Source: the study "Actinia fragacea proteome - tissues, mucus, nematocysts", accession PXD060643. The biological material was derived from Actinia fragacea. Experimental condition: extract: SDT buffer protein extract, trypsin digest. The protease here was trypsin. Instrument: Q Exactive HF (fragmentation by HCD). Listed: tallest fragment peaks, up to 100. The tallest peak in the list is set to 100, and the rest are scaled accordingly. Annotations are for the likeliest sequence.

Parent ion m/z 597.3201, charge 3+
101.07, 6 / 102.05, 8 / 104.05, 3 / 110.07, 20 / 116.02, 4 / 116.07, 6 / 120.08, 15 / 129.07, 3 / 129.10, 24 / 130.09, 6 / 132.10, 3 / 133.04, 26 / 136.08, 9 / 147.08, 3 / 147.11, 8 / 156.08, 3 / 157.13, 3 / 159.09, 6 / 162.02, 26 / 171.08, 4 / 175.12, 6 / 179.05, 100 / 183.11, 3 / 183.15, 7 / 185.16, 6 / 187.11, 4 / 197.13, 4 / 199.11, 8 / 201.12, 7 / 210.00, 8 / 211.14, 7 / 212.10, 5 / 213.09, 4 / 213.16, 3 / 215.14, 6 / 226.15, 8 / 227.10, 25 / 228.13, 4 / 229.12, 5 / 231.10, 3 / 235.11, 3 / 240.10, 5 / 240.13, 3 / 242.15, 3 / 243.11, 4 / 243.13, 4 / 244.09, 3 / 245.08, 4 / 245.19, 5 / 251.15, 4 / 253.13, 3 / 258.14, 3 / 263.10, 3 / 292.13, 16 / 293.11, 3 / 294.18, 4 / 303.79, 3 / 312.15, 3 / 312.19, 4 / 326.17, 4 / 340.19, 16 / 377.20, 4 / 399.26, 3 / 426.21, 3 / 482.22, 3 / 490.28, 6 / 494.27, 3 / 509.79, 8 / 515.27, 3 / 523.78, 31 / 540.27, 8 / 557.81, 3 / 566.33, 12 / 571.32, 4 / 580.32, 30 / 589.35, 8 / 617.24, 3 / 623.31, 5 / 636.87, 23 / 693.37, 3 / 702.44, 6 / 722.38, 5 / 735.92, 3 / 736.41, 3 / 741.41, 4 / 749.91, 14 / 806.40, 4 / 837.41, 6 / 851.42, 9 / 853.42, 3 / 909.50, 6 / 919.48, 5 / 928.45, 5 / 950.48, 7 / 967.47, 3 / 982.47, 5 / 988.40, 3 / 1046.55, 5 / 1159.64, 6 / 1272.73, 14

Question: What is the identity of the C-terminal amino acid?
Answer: It is cysteine (C).

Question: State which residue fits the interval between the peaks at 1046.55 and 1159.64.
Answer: A difference of 113.09 is observed; it matches leucine or isoleucine (L/I), residue mass 113.08.

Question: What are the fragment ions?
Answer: Imm-E (102.05); Imm-H (110.07); Imm-C(cam) (133.04); y1 (179.05); b2 (226.15); y2 (292.13); internal LPE (340.19); b9-NH3 2+ (515.27); b9 2+ (523.78); b5 (566.33); b10-H2O 2+ (571.32); b10 2+ (580.32); b11 2+ (636.87); b13 2+ (749.91); b8 (909.50); b9 (1046.55); b10 (1159.64); b11 (1272.73)

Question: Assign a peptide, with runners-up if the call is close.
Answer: {"KPKPDETIHLLPELC(cam)": "very high, 99%"}

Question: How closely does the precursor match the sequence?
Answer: Using the theoretical m/z of 597.3221, one obtains an error of -3.3 ppm.

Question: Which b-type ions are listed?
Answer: b2, b5, b8, b9, b10, b11 and b13.

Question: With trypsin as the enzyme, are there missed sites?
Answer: None were missed.